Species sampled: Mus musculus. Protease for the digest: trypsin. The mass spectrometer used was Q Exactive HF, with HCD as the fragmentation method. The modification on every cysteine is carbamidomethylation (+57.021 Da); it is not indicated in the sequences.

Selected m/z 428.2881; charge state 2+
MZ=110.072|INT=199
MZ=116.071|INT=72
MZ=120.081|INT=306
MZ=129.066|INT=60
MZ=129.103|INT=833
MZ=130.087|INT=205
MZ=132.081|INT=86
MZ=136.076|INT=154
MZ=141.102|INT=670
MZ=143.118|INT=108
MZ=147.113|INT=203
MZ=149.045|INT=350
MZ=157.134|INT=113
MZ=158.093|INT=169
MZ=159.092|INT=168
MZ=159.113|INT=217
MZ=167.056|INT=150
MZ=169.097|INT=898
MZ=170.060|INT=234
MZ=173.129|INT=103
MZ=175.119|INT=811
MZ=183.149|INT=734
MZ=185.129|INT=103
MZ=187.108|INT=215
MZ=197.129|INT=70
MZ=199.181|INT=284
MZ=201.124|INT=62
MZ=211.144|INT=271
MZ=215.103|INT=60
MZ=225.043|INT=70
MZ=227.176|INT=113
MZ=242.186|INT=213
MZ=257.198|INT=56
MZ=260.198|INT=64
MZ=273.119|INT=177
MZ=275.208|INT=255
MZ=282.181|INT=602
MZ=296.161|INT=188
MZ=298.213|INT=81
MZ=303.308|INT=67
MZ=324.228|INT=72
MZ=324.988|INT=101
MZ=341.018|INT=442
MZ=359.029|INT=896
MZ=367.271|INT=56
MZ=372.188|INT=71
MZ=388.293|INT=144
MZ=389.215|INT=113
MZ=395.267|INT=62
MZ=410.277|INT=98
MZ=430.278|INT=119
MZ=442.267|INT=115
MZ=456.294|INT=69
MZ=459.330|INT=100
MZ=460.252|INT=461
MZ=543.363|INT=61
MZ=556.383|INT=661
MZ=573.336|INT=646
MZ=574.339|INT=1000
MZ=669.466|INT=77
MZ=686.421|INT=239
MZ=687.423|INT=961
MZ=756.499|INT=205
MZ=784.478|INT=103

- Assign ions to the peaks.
  - 147.113: y1
- 275.208: y2
- 388.293: y3
- 459.330: y4
- 556.383: y5
- 669.466: y6
- 756.499: y7
- 187.108: b2
- 129.103: y1-H2O
- 130.087: y1-NH3
- 257.198: y2-H2O
- 169.097: b2-H2O
- 282.181: b3-H2O
- 159.113: a2
- 395.267: int. LPAL
- 410.277: int. PALK

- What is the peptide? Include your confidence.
  VSLPALKK
Confidence: 0.99